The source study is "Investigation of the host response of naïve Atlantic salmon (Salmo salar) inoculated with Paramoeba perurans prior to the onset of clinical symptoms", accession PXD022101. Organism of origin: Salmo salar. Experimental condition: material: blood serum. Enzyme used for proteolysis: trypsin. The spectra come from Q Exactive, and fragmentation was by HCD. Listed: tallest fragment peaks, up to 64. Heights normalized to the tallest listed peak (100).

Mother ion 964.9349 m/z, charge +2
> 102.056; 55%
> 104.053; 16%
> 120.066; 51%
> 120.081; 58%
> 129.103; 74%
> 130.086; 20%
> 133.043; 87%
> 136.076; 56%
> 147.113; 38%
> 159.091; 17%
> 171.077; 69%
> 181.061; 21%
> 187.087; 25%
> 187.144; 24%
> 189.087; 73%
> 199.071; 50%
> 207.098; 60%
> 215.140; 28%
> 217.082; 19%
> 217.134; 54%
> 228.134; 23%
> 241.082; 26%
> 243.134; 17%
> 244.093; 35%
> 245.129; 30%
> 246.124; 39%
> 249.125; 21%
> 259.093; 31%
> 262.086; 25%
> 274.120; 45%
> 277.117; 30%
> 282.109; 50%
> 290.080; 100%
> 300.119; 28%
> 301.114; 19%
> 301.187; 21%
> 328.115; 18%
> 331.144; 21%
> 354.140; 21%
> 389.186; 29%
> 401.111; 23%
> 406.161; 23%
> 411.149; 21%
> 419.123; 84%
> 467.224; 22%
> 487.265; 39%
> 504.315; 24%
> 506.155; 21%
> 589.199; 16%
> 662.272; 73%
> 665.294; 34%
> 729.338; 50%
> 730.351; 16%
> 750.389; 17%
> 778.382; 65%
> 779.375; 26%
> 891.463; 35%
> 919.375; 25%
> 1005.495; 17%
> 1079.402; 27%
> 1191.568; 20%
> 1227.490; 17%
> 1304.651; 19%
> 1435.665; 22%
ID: KMEFEILNEGLC[+57.0215]EEST, probability 0.99
Chemical formula: C81H129N19O31S2 | Theoretical neutral mass: 1927.8543 Da | Precursor mass error: +0.5 ppm | Bond coverage: 9 of 15 | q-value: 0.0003 | Protein's organism: Salmo salar | Observed mass: 1927.855 Da
What each peak is: 120.066 -> y1, 207.098 -> y2, 389.186 -> b3, 665.294 -> b5, 778.382 -> b6, 891.463 -> b7, 1005.495 -> b8, 1191.568 -> b10, 1304.651 -> b11, 102.056 -> y1-H2O, 189.087 -> y2-H2O, 750.389 -> a6, 301.114 -> int(NEG), 331.144 -> int(GLC[+57.0215]), 401.111 -> int(C[+57.0215]EE-H2O), 406.161 -> int(EFE), 419.123 -> int(C[+57.0215]EE), 506.155 -> int(C[+57.0215]EES), 104.053 -> Imm-M, 120.081 -> Imm-F, 133.043 -> Imm-C(cam)